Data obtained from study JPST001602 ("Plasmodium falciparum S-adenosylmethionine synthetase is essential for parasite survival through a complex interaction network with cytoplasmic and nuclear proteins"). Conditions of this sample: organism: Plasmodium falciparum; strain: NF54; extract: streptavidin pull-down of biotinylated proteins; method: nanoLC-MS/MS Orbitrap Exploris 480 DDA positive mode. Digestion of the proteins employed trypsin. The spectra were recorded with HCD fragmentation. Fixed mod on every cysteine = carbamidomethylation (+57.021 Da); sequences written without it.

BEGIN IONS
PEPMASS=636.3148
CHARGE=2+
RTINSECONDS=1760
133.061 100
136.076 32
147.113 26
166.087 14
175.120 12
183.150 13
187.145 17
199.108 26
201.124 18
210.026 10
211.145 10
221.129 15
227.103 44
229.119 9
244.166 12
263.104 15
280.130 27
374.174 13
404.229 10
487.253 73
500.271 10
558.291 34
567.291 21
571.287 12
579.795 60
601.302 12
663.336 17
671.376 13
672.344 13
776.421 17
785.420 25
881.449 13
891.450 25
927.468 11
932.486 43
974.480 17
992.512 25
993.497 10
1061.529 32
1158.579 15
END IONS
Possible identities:
- KLEEYLDTFN: secure
Calculated monoisotopic mass: 1270.6081 Da
Error: +5.4 ppm
Share of listed intensity explained: 28%
Cleavages seen: 6 of 9
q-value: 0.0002
Precursor neutral mass: 1270.615 Da
Ion assignments: y1 133.061; y2 280.130; b4 500.271; b5 663.336; b6 776.421; b7 891.450; y2-NH3 263.104; b8-H2O 974.480; imm(Y) 136.076